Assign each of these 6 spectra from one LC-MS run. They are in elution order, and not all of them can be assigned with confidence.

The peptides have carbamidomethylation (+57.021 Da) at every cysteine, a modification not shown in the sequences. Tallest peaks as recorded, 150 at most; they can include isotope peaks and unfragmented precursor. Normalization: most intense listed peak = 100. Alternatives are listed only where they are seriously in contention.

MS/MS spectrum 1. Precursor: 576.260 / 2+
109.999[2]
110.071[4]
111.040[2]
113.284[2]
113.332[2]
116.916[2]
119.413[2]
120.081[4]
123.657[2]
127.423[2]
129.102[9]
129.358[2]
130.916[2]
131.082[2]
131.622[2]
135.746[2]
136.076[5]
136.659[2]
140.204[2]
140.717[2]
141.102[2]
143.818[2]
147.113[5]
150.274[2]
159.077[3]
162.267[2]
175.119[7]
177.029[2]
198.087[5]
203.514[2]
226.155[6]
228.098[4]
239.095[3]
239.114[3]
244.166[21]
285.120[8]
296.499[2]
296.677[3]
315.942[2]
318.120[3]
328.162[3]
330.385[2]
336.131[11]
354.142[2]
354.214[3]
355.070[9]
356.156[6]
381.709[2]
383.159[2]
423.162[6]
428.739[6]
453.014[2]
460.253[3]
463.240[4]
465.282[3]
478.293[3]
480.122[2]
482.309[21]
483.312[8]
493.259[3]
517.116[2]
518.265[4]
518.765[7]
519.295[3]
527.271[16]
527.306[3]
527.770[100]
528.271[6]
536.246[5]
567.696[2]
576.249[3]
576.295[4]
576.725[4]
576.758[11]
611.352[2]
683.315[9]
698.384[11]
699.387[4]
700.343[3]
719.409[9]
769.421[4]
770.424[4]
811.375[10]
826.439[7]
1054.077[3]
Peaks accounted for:
a2	131.082
b2	159.077
y1	175.119
b3-H3PO4	228.098
b4-H3PO4	285.120
b5-H3PO4	356.156
y4-NH3	465.282
y4	482.309
y4 13C	483.312
precursor-H3PO4++	527.271
y5	611.352
y6	698.384
y6 13C	699.387
y7	769.421
y7 13C	770.424
y8	826.439
Peptide call: SAS[Phospho]GASEPPLR (90%); or S[Phospho]ASGASEPPLR (10%)
The site of the modification is ambiguous.
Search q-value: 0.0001
Neutral mass: 1150.505 Da
Residues the ladder does not order: S1-A2, P8-L10

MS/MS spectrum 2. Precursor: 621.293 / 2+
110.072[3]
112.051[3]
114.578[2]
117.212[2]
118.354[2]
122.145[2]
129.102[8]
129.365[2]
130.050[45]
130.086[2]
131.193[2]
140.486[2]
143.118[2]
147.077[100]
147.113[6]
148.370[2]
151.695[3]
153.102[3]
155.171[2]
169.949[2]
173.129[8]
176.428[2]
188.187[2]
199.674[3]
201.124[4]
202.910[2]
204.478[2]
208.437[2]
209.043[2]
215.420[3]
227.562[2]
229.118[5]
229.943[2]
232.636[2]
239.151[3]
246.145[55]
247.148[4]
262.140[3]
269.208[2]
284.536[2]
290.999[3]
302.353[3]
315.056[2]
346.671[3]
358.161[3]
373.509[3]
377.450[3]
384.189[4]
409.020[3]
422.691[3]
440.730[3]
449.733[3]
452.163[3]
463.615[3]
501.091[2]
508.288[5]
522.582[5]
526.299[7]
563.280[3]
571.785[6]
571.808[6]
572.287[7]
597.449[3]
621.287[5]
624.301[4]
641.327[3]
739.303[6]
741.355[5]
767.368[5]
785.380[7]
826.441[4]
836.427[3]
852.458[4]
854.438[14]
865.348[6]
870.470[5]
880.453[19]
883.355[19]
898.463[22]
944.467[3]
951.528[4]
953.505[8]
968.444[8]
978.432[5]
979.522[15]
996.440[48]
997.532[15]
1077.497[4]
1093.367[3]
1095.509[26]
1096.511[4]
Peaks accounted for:
y1-NH3	130.050
y1	147.077
y2-NH3	229.118
b2-H2O	239.151
y2	246.145
y2 13C	247.148
b9-H3PO4++	449.733
b5-H3PO4	526.299
b6-H3PO4	641.327
b6	739.303
b8-H3PO4	785.380
b8-H2O	865.348
b8	883.355
b9-H3PO4	898.463
a9	968.444
b9-H2O	978.432
b9	996.440
b10-H3PO4	997.532
b10-H2O	1077.497
b10	1095.509
b10 13C	1096.511
Peptide call: KQTS[Phospho]VDSGIVQ (65%); or KQT[Phospho]SVDSGIVQ (30%)
The site of the modification is ambiguous.
Neutral mass: 1240.571 Da

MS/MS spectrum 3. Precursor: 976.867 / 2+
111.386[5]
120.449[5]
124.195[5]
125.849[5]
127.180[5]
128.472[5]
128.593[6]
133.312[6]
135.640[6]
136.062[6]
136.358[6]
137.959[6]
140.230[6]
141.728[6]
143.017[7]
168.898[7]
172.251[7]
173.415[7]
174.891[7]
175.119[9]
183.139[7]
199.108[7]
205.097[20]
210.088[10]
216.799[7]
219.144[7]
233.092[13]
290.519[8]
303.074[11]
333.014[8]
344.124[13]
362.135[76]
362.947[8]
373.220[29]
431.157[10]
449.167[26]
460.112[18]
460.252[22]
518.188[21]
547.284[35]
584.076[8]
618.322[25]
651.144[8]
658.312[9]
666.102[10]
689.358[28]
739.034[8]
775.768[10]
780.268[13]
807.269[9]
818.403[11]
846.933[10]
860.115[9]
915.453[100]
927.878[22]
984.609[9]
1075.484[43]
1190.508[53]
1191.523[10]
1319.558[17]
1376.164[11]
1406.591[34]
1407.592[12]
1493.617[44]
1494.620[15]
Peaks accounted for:
y1	175.119
PT internal	199.108
b2-H3PO4	233.092
a2	303.074
b3-H3PO4	362.135
y3	373.220
b4-H3PO4	449.167
b3	460.112
y4	460.252
y5	547.284
y6	618.322
y7	689.358
b7-H3PO4	780.268
y8	818.403
y9	915.453
precursor-H3PO4++	927.878
y10	1075.484
y11	1190.508
y12	1319.558
y13	1406.591
y13 13C	1407.592
y14	1493.617
y14 13C	1494.620
Peptide call: S[Phospho]YESSEDCPEAASSPTR (99%)
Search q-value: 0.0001
Neutral mass: 1951.719 Da
Residues the ladder does not order: S1-E3, P15-T16

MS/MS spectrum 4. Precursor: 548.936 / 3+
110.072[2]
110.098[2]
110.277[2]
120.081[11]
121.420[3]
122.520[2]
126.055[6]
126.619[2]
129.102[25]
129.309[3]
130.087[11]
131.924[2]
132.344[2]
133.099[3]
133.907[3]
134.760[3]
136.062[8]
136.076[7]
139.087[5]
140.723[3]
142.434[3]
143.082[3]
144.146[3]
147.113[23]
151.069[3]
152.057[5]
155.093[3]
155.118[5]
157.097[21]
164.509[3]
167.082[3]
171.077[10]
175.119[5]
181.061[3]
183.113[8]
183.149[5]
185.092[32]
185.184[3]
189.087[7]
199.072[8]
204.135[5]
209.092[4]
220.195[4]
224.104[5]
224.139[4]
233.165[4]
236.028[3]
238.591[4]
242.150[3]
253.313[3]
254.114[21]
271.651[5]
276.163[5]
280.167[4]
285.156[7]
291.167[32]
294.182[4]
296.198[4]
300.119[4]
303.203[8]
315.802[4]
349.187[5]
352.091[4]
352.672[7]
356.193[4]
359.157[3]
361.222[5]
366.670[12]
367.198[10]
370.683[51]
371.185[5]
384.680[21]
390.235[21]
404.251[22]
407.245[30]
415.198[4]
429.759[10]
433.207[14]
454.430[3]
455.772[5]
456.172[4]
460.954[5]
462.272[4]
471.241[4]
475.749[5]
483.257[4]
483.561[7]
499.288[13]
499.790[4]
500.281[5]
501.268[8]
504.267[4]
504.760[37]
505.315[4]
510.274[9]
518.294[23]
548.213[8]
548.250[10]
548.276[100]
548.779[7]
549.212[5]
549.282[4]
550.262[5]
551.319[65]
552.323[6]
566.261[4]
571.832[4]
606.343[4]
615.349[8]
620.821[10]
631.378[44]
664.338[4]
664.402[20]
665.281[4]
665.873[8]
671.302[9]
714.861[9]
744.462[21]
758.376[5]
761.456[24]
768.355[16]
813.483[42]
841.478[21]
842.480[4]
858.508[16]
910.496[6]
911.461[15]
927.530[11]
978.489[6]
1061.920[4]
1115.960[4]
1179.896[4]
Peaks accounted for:
immonium F	120.081
y1-H2O	129.102
y1-NH3	130.087
y1	147.113
a2	189.087
b2-H2O	199.072
y2	204.135
y5++	276.163
y3	291.167
b3-H2O	300.119
y4	404.251
y8++	429.759
y5	551.319
y5 13C	552.323
y11-H3PO4++	571.832
y12-H3PO4++	615.349
y11++	620.821
y12++	664.338
y6	664.402
y13-H3PO4++	665.873
y13++	714.861
y14++	758.376
y7	761.456
y8-NH3	841.478
y8-NH3 13C	842.480
y8	858.508
y9-H3PO4	927.530
Peptide call: ESTSSKS[Phospho]PPIFLSGK (70%); or ESTSS[Phospho]KSPPIFLSGK (25%)
The site of the modification is ambiguous.
Neutral mass: 1643.786 Da

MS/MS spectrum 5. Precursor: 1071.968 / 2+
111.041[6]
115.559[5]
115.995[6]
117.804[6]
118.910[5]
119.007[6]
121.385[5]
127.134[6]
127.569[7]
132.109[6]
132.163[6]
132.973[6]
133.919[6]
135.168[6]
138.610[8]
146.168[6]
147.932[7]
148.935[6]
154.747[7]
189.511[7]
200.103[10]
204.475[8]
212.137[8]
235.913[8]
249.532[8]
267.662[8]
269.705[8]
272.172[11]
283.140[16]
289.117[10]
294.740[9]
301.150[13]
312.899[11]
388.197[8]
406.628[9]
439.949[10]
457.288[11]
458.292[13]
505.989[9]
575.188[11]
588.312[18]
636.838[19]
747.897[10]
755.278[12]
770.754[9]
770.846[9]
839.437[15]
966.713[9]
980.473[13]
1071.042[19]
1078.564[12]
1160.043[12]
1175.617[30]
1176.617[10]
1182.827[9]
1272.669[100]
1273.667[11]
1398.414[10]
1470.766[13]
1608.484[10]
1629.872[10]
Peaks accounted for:
y2	272.172
b6-H3PO4	575.188
y12++	588.312
y13++	636.838
y8	839.437
y11	1078.564
y12	1175.617
y12 13C	1176.617
y13	1272.669
y13 13C	1273.667
y15	1470.766
Peptide call: GPS[Phospho]PSS[Phospho]PTPPPAAAPAEQAPR (60%); or GPSPS[Phospho]S[Phospho]PTPPPAAAPAEQAPR (20%); or GPS[Phospho]PS[Phospho]SPTPPPAAAPAEQAPR (10%)
The site of the modification is ambiguous.
Neutral mass: 2141.921 Da

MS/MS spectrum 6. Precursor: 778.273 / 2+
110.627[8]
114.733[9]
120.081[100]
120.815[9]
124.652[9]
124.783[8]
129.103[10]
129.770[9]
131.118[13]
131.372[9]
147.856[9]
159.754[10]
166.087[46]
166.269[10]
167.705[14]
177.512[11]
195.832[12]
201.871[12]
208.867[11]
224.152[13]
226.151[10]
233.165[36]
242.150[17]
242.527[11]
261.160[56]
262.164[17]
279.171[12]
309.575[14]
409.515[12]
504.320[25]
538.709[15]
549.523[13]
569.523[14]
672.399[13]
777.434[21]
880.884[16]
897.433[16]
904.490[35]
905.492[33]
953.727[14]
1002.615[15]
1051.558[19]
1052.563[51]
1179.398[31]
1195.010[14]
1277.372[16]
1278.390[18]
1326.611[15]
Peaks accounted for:
immonium F	120.081
y1	166.087
y2-H2O	261.160
y2-H2O 13C	262.164
y2	279.171
b10-H3PO4	1179.398
b10	1277.372
Peptide call: YLEES[Phospho]DDDDDLF (60%)
Neutral mass: 1554.531 Da

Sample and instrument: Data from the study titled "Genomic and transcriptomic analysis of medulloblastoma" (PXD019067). Species of origin: Mus musculus. Sample conditions: material: cerebellar neural progenitor cells (primary culture); extract: phosphopeptides. Enzyme: trypsin. Spectra were acquired on LTQ Orbitrap Elite.